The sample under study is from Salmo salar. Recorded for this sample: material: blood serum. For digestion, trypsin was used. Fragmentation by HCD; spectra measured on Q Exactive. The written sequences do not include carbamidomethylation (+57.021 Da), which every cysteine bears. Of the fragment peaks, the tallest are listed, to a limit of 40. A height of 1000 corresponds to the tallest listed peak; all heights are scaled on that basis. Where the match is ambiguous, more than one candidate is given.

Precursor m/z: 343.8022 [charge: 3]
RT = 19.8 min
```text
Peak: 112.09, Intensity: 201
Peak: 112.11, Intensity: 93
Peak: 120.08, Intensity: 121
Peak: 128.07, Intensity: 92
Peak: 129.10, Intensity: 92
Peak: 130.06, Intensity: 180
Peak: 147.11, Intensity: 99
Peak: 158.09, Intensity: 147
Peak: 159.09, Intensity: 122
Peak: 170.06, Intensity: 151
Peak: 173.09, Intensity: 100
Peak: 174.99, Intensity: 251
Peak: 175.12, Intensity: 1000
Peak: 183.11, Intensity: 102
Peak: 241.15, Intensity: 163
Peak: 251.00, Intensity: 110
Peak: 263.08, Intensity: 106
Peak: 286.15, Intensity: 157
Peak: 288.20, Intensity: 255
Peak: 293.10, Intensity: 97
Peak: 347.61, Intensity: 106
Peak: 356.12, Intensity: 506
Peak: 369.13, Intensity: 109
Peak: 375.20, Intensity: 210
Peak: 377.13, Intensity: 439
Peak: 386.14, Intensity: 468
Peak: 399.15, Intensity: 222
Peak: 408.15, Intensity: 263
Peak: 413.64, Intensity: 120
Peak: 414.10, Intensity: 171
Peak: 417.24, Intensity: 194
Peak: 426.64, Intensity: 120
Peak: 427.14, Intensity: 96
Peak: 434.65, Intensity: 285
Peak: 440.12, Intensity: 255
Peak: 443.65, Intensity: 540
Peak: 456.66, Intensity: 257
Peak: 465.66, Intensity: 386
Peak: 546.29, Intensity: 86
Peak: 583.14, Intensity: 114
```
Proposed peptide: VDWTDAER with a calcium ion in place of two protons (+37.947 Da); the site is not settled (probable)
Peak assignments:
112.09 → immonium R-NH3
158.09 → y1-NH3
159.09 → immonium W
175.12 → y1
286.15 → y2-H2O
375.20 → y3
399.15 → y6-H2O²⁺
408.15 → y6²⁺
456.66 → y7-H2O²⁺
465.66 → y7²⁺